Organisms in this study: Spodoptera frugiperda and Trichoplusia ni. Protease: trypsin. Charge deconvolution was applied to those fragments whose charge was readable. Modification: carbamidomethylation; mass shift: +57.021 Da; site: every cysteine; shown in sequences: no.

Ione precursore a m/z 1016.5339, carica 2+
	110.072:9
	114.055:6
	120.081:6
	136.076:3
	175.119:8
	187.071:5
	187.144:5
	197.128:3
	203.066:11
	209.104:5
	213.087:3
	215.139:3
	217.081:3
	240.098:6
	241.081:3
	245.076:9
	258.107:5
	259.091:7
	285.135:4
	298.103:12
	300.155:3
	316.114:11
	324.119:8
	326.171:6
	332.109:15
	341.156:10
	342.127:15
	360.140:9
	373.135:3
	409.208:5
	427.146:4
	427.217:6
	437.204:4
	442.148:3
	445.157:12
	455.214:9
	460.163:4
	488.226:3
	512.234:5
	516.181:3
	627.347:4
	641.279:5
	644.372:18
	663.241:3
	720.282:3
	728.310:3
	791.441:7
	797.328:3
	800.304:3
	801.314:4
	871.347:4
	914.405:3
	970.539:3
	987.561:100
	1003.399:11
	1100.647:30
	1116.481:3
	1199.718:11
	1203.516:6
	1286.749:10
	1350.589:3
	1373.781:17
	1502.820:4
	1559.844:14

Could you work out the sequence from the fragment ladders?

The precursor at m/z 1016.5339, charge 2+, has a neutral mass of 2031.053 Da.

y series read C-terminus first; origin at water plus a proton (19.018):
y1 175.119: +156.101 = R
y(n) 644.372: +469.253 = an unread stretch
y(n) 791.441: +147.069 = F
y(n) 987.561: +196.120 = possibly P + V (order not shown)
y(n) 1100.647: +113.086 = L/I
y(n) 1199.718: +99.071 = V
y(n) 1286.749: +87.031 = S
y(n) 1373.781: +87.032 = S
y(n) 1502.820: +129.039 = E
y(n) 1559.844: +57.024 = G
Between the last y ion and the whole peptide (MH+): 472.22 = an unread stretch

b ions, from the N-terminus, starting at a proton (1.007):
b2 259.091: +258.084 = possibly E + E
b3 360.140: +101.049 = T

Given the precursor mass, the b ion at 360.140 and the y ion at 1559.844 break bonds that are 113.08 apart: L/I

Result: [258.084]TLGESSVL[196.120]F[469.253]R, incomplete where a mass is shown. L is written for L/I.

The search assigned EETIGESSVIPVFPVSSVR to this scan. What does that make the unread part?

258.084 = EE (calculated 258.085)
196.120 = PV (calculated 196.121)
469.253 = PVSSV (calculated 469.254)
Whole peptide: calculated 2031.052 Da, measured 2031.053.

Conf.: 0.99
Explained peaks: 175.119 -> y1 | 644.372 -> y6 | 791.441 -> y7 | 987.561 -> y9 | 1100.647 -> y10 | 1199.718 -> y11 | 1286.749 -> y12 | 1373.781 -> y13 | 1502.820 -> y14 | 1559.844 -> y15 | 259.091 -> b2 | 360.140 -> b3 | 627.347 -> y6-NH3 | 970.539 -> y9-NH3 | 241.081 -> b2-H2O | 342.127 -> b3-H2O | 455.214 -> b4-H2O | 512.234 -> b5-H2O | 641.279 -> b6-H2O | 728.310 -> b7-H2O | 914.405 -> b9-H2O | 187.071 -> GE internal | 187.144 -> TI-CO internal | 197.128 -> PV internal | 215.139 -> TI internal | 217.081 -> ES internal | 300.155 -> IGE internal | 120.081 -> immonium F